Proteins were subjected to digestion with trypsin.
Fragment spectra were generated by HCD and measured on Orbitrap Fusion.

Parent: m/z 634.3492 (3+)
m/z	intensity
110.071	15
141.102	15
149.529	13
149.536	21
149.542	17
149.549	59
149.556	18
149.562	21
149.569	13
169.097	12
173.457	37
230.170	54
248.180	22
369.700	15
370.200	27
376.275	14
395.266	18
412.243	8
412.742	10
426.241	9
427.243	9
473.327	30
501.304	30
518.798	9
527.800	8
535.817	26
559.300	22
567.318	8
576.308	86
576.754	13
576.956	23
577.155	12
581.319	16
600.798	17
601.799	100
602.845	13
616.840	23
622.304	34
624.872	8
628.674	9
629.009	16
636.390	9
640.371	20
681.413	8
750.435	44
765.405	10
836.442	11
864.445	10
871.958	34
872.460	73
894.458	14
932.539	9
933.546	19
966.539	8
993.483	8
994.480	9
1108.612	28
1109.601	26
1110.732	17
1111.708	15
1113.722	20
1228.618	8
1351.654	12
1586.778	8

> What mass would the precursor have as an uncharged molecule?
Evaluating 3 × (m/z − 1.00728) gives 1900.026 Da.

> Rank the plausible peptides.
[TMT6plex]-NYDGK[TMT6plex]N[Deamidated]NYPK[TMT6plex]
Match probability: 99%

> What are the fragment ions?
tag ion = 230.170; y1 = 376.275; y2 = 473.327; b5++ = 518.798; b6++ = 576.308; b3 = 622.304; p-NH3+++ = 628.674; p-NH3+++ M+1 = 629.009; y3 = 636.390; y7++ = 640.371; y4 = 750.435

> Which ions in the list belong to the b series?
b3, b5 and b6.

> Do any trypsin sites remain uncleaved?
Count: 1. Location: after K5.

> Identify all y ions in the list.
y1, y2, y3, y4 and y7.

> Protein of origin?
Phosphopentomutase (PGM2, Q96G03), residues 499 to 508.